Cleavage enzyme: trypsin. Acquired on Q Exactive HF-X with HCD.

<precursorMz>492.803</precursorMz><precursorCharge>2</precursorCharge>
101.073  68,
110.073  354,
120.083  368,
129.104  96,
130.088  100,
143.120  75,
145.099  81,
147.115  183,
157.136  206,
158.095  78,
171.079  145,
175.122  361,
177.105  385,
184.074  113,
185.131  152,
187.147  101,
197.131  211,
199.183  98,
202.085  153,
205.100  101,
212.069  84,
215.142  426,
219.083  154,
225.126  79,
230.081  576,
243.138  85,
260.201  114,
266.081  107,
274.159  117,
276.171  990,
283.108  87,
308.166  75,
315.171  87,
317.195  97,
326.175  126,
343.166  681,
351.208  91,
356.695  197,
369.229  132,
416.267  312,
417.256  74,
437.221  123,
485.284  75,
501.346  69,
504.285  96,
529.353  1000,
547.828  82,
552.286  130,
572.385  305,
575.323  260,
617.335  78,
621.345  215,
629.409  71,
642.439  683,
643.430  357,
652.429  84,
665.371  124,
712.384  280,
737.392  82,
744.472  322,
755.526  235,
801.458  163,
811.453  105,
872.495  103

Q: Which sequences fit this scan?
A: NDLIIVAAR
Estimated confidence: 0.99

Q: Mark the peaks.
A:
  175.122 y1
  317.195 y3
  416.267 y4
  529.353 y5
  642.439 y6
  755.526 y7
  230.081 b2
  343.166 b3
  158.095 y1-NH3
  212.069 b2-H2O
  202.085 a2
  315.171 a3

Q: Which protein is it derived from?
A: Replicative DNA helicase (dnaC, A0A1D2LGJ3, Brochothrix thermosphacta), residues 201 to 209.

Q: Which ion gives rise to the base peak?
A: For m/z 529.353, the assignment is y5: the last 5 residues (IVAAR), charge 1+.

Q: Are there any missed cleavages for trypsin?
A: The peptide contains none.

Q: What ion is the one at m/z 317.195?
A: Ion: y3. m/z: 317.195. Corresponds to the last 3 residues (AAR), charge 1+.